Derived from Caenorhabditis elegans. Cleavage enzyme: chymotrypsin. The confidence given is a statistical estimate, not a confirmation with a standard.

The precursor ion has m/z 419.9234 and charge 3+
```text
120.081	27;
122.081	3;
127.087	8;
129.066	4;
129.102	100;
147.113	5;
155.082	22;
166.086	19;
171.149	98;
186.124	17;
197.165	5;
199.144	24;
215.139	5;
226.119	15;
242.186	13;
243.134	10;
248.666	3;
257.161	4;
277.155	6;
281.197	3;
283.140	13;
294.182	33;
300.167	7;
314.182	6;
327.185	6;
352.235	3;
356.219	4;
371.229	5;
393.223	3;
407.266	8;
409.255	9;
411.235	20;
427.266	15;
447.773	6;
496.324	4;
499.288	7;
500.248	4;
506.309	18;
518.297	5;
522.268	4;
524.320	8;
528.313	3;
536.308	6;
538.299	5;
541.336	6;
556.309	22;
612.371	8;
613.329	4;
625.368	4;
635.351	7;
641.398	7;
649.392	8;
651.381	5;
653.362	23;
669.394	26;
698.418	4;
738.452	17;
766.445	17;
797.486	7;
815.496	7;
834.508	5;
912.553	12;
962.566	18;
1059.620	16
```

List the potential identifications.
  VVPGAGKLEIKF (confident)

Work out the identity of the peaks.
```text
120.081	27 [F immonium];
122.081	3 [?];
127.087	8 [?];
129.066	4 [?];
129.102	100 [?];
147.113	5 [?];
155.082	22 [?];
166.086	19 [y1];
171.149	98 [a2];
186.124	17 [?];
197.165	5 [?];
199.144	24 [b2];
215.139	5 [?];
226.119	15 [PGA internal];
242.186	13 [?];
243.134	10 [?];
248.666	3 [?];
257.161	4 [AGK internal];
277.155	6 [y2-NH3];
281.197	3 [?];
283.140	13 [PGAG internal];
294.182	33 [y2];
300.167	7 [?];
314.182	6 [GAGK internal];
327.185	6 [?];
352.235	3 [?];
356.219	4 [LEI internal];
371.229	5 [KLE internal];
393.223	3 [?];
407.266	8 [y3];
409.255	9 [?];
411.235	20 [PGAGK internal];
427.266	15 [?];
447.773	6 [?];
496.324	4 [?];
499.288	7 [?];
500.248	4 [?];
506.309	18 [?];
518.297	5 [y4-H2O];
522.268	4 [?];
524.320	8 [PGAGKL internal];
528.313	3 [?];
536.308	6 [y4];
538.299	5 [?];
541.336	6 [?];
556.309	22 [?];
612.371	8 [?];
613.329	4 [?];
625.368	4 [?];
635.351	7 [?];
641.398	7 [?];
649.392	8 [y5];
651.381	5 [?];
653.362	23 [?];
669.394	26 [?];
698.418	4 [?];
738.452	17 [?];
766.445	17 [?];
797.486	7 [?];
815.496	7 [?];
834.508	5 [y7];
912.553	12 [?];
962.566	18 [y9];
1059.620	16 [y10]
```

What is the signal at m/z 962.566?
The peak at m/z 962.566 belongs to y9, i.e. the last 9 residues (GAGKLEIKF), charge 1+.

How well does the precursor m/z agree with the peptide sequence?
Error -0.7 ppm vs. calculated m/z 419.9237.

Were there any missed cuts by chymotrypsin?
The sequence shows 1: after L8.